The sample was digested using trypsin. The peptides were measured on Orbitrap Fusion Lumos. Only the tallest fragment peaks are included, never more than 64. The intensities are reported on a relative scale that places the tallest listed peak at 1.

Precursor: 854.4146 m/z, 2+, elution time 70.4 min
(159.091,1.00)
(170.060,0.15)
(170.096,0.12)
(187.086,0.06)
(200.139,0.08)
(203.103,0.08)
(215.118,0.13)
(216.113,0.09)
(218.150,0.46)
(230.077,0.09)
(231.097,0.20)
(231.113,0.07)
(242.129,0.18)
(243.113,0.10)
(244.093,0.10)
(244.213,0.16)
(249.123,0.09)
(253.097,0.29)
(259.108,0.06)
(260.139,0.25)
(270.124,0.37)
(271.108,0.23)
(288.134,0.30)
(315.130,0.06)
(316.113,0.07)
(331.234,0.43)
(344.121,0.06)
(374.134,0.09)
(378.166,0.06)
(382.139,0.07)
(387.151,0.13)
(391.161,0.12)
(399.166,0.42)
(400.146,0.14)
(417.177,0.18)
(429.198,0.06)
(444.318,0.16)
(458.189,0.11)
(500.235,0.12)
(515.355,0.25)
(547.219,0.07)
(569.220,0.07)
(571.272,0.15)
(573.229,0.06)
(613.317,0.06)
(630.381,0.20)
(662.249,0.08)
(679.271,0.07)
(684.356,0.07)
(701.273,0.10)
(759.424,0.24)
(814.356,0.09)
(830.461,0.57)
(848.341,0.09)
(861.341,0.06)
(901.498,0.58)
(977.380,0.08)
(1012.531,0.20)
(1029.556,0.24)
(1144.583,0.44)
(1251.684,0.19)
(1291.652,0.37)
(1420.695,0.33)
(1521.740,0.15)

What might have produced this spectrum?
WTEFDQAAEDAIIAK - 99%

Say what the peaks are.
159.091: imm. W, 200.139: y2-H2O, 203.103: int(TE-CO), 218.150: y2, 231.097: int(TE), 244.093: int(DQ), 260.139: a2, 270.124: b2-H2O, 288.134: b2, 315.130: int(DQA), 316.113: int(AED), 331.234: y3, 378.166: int(TEF), 387.151: int(AAED), 391.161: int(FDQ), 399.166: b3-H2O, 417.177: b3, 429.198: int(EDAI), 444.318: y4, 515.355: y5, 630.381: y6, 679.271: b5, 759.424: y7, 830.461: y8, 861.341: b7-NH3, 901.498: y9, 1012.531: y10-NH3, 1029.556: y10, 1144.583: y11, 1291.652: y12, 1420.695: y13, 1521.740: y14

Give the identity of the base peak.
m/z 159.091: imm. W, the immonium ion of tryptophan.